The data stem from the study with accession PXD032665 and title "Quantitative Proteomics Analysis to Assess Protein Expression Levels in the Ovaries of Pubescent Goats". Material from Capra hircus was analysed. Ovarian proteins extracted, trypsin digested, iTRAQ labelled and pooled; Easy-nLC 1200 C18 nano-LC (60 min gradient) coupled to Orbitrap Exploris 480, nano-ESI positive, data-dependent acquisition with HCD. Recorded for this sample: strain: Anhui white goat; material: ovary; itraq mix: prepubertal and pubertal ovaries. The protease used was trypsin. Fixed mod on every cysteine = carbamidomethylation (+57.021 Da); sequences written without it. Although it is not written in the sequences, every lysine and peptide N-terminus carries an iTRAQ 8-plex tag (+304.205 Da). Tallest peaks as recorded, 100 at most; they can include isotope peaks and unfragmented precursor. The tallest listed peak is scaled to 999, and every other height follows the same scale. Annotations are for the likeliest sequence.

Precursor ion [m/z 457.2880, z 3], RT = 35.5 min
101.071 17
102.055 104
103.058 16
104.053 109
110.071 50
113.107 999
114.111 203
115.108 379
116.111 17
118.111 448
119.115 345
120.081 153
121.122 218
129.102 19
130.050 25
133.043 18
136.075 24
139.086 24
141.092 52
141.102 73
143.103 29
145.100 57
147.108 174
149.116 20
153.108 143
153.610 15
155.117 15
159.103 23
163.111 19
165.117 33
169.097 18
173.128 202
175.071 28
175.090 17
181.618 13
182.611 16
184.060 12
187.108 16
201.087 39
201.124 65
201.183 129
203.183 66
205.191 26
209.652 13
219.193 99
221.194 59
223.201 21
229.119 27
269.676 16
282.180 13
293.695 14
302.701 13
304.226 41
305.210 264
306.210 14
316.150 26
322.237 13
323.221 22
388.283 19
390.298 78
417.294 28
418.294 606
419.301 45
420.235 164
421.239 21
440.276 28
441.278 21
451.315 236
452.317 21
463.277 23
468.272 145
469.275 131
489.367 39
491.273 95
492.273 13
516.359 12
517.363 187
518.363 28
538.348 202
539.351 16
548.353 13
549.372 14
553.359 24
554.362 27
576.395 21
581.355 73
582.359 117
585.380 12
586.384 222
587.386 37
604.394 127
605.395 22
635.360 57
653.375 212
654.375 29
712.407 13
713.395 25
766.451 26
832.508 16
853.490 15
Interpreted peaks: 113.107 reporter; 114.111 reporter; 115.108 reporter; 116.111 reporter; 118.111 reporter; 119.115 reporter; 121.122 reporter; 169.097 int. VS-H2O; 173.128 int. SI-CO; 187.108 int. VS; 201.124 int. SI; 229.119 int. ID; 269.676 y2++; 305.210 whole tag; 316.150 int. SID; 390.298 a1+; 418.294 b1+; 419.301 b1+ isotope; 451.315 y1+; 452.317 y1+ isotope; 468.272 y6-NH3++; 489.367 a2+; 517.363 b2+; 518.363 b2+ isotope; 538.348 y2+; 539.351 y2+ isotope; 576.395 a3+; 586.384 b3-H2O+; 587.386 b3-H2O+ isotope; 604.394 b3+; 605.395 b3+ isotope; 635.360 y3-H2O+; 653.375 y3+; 654.375 y3+ isotope; 766.451 y4+; 832.508 b5+; 853.490 y5+
Best hit: LVSIDSK (99%)
Mods: only the fixed ones
Molecular formula: C47[13C]14H108N14[15N]2O18
Intensity explained: 67%
Cleavages seen: 6 of 6
Stretches of unproven order: none